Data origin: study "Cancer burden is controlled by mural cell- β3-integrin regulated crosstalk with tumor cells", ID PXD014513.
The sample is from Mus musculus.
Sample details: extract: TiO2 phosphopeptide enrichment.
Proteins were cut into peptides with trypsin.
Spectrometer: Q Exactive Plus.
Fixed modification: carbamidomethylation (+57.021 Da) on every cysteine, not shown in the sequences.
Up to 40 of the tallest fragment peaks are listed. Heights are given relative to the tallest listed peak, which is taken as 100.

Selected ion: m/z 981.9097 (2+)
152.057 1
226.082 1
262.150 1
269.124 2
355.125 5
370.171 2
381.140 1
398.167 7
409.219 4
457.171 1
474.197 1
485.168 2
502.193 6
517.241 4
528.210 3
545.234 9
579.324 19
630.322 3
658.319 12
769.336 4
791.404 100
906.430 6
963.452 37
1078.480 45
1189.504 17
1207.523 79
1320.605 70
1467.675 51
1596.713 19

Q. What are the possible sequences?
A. AS[Phospho]QEFLEDGDPDGLFSR (0.99)

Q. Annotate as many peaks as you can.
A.
y2	262.15
b3-H3PO4	269.12
b4-H3PO4	398.17
y3	409.22
b5-H3PO4	545.23
y5	579.32
b6-H3PO4	658.32
y7	791.40
y8	906.43
y9	963.45
y10	1078.48
y11-H2O	1189.50
y11	1207.52
y12	1320.61
y13	1467.68
y14	1596.71

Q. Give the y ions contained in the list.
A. y2, y3, y5, y7, y8, y9, y10, y11, y12, y13 and y14.